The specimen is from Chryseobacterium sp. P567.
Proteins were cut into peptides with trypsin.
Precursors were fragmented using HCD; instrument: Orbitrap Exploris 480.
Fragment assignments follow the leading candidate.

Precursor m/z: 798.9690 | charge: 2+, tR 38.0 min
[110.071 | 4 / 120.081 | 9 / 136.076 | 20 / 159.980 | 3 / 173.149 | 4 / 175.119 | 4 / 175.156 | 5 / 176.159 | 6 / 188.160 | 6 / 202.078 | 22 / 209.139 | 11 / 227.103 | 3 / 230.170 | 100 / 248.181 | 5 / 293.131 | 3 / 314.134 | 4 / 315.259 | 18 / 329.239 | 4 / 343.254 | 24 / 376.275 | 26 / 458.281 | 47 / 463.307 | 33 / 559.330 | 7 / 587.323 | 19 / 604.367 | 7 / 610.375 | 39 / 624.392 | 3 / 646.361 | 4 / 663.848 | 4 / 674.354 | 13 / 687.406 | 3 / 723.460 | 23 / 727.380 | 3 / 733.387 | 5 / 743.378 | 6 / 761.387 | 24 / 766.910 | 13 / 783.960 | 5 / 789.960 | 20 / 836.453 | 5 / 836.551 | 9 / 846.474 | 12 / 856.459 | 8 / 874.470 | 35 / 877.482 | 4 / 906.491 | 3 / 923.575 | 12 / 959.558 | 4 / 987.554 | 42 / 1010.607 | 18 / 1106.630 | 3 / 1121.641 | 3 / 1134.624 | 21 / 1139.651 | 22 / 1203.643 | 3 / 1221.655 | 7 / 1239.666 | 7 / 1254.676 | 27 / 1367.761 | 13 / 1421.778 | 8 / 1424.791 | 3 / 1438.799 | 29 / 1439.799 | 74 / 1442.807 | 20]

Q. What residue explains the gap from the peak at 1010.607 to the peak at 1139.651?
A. The spacing comes out at 129.044. That corresponds to glutamate (E), residue mass 129.043.

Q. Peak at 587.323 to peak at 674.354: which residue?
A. For a gap of 87.031, the match is serine (S), with residue mass 87.032.

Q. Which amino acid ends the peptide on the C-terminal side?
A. Lysine (K).

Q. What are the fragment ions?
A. 376.28 -> y1 +K[+229.1629], 463.31 -> y2 +S, 610.38 -> y3 +F, 723.46 -> y4 +L, 836.55 -> y5 +L, 923.58 -> y6 +S, 1010.61 -> y7 +S, 1139.65 -> y8 +E, 1254.68 -> y9 +N[+0.9840], 343.25 -> b1 +[+229.1629]-I, 458.28 -> b2 +N[+0.9840], 587.32 -> b3 +E, 674.35 -> b4 +S, 761.39 -> b5 +S, 874.47 -> b6 +L, 987.55 -> b7 +L, 1134.62 -> b8 +F, 1221.66 -> b9 +S, 1121.64 -> y8-H2O, 743.38 -> b5-H2O, 856.46 -> b6-H2O, 1203.64 -> b9-H2O, 315.26 -> a1, 559.33 -> a3, 646.36 -> a4, 733.39 -> a5, 846.47 -> a6, 959.56 -> a7, 1106.63 -> a8, 789.96 -> precursor-H2O++, 120.08 -> imm. F, 230.17 -> cleaved tag

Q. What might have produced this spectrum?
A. [+229.1629]-IN[+0.9840]ESSLLFSK[+229.1629]
Estimated confidence: 99%

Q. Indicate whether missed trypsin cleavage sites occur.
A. No, none.

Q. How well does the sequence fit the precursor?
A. The computed m/z is 798.9661; the error is therefore +3.6 ppm.

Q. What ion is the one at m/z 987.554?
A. It is b7 at m/z 987.554: the first 7 residues (INESSLL), charge 1+.